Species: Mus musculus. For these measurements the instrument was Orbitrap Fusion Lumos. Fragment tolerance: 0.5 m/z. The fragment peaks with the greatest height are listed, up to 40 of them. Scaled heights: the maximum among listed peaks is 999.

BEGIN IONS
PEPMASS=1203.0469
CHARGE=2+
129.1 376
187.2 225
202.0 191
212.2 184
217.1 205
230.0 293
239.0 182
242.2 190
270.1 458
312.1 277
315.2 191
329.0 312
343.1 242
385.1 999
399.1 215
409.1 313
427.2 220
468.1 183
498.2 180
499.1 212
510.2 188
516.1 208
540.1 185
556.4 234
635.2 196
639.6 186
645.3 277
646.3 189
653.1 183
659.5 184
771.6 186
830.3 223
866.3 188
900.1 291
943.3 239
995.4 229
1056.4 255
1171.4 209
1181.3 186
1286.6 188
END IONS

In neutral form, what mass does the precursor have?
Subtract 1.00728 from the m/z and multiply the result by 2: 2404.079 Da.

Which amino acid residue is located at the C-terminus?
The residue is lysine (K).

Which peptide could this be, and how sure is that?
S[Phospho]AEDLTDGSYDDILNAEQLKK - very likely

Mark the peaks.
129.1: y2-H2O(2+) or y1-H2O; 239.0: b2; 270.1: b3-H3PO4; 385.1: b4-H3PO4; 498.2: y4-H2O; 499.1: y4-NH3; 516.1: y4; 645.3: y5; 830.3: y7; 943.3: y8; 1056.4: y9; 1171.4: y10; 1286.6: y11

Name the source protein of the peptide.
Armadillo repeat-containing protein 10 (Armc10, Q9D0L7), residues 43 to 63.